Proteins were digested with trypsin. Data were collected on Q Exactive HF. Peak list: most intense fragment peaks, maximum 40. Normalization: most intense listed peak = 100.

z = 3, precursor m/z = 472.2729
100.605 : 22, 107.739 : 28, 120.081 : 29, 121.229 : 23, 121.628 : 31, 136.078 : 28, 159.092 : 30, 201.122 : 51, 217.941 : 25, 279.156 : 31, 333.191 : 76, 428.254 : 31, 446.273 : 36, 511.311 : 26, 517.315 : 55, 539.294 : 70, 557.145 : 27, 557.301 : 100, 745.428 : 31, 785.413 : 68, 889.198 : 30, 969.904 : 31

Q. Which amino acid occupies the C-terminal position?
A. It is lysine (K).

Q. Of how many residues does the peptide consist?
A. Residues: 12.

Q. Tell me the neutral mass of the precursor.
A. M = (m/z − 1.00728) × 3 = 1413.797 Da.

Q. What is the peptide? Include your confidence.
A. ERGITIDIALWK, probability 99%

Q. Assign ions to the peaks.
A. 557.301 (b5); 333.191 (y2); 539.294 (b5-H2O); 785.413 (b7); 517.315 (y4); 446.273 (y3); 745.428 (y6); 279.156 (b5++); 159.092 (W immonium)